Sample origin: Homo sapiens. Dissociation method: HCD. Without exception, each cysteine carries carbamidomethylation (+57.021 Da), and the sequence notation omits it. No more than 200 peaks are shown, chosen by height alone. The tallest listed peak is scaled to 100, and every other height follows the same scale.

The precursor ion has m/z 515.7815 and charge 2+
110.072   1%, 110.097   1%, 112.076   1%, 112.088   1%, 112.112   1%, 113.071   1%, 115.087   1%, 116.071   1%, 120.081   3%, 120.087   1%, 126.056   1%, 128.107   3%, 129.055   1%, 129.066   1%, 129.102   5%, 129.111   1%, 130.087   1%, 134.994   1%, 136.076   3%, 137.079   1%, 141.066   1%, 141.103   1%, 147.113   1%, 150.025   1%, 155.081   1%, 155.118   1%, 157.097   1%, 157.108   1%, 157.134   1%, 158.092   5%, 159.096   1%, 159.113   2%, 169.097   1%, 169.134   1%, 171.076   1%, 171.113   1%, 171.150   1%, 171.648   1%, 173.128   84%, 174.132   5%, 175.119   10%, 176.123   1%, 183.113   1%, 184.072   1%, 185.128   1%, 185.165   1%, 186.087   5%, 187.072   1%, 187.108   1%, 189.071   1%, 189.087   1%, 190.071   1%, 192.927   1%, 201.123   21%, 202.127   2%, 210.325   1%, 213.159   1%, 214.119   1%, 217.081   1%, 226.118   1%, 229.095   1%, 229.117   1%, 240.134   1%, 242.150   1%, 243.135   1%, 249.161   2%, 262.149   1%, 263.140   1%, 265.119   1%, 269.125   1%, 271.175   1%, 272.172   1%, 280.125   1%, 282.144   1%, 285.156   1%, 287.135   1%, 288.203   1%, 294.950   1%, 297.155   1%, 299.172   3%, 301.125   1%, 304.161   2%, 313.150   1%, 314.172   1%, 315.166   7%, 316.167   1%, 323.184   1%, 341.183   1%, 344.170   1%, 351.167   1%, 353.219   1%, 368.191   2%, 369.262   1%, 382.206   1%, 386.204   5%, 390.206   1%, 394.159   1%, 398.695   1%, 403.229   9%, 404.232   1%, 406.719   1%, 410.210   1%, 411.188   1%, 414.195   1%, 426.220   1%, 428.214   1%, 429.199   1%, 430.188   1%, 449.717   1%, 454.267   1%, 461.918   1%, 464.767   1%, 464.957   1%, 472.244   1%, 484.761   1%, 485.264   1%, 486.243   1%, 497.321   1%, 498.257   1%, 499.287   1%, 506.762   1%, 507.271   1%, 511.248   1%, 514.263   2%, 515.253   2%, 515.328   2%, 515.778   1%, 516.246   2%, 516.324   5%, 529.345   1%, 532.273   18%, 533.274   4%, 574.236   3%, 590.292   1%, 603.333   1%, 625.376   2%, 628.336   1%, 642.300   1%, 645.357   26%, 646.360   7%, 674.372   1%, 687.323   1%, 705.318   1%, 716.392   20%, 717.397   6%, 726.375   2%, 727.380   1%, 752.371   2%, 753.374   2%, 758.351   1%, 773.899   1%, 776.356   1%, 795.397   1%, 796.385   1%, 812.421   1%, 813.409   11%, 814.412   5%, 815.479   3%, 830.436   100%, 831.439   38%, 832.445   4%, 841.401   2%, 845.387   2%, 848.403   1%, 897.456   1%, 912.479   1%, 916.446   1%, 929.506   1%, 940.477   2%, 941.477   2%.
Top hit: TVNALEVER
Confidence: 99%
Formula: C43H75N13O16 | Matched intensity: 81% | Order taken from the database: none
Matched peaks:
* 112.088 = imm R-NH3
* 157.108 = y1-H2O+
* 157.134 = internal AL-CO
* 158.092 = y1-NH3+
* 159.096 = y1-NH3+ iso1
* 173.128 = a2+
* 174.132 = a2+ iso1
* 175.119 = y1+
* 176.123 = y1+ iso1
* 183.113 = b2-H2O+
* 185.128 = internal AL
* 186.087 = internal NA
* 201.123 = b2+
* 202.127 = b2+ iso1
* 214.119 = internal VN
* 229.117 = internal EV
* 243.135 = internal LE
* 285.156 = internal VNA
* 287.135 = y2-NH3+
* 297.155 = b3-H2O+
* 299.172 = internal NAL
* 304.161 = y2+
* 314.172 = internal ALE
* 315.166 = b3+
* 316.167 = b3+ iso1
* 323.184 = y5++
* 368.191 = b4-H2O+
* 386.204 = b4+
* 403.229 = y3+
* 404.232 = y3+ iso1
* 406.719 = y7-H2O++
* 428.214 = internal NALE
* 499.287 = b5+
* 507.271 = p-NH3++
* 514.263 = y4-H2O+
* 515.778 = p++
* 532.273 = y4+
* 533.274 = y4+ iso1
* 628.336 = b6+
* 645.357 = y5+
* 646.360 = y5+ iso1
* 716.392 = y6+
* 717.397 = y6+ iso1
* 812.421 = y7-H2O+
* 813.409 = y7-NH3+
* 814.412 = y7-NH3+ iso1
* 830.436 = y7+
* 831.439 = y7+ iso1
* 832.445 = y7+ iso2
* 912.479 = y8-NH3+
* 929.506 = y8+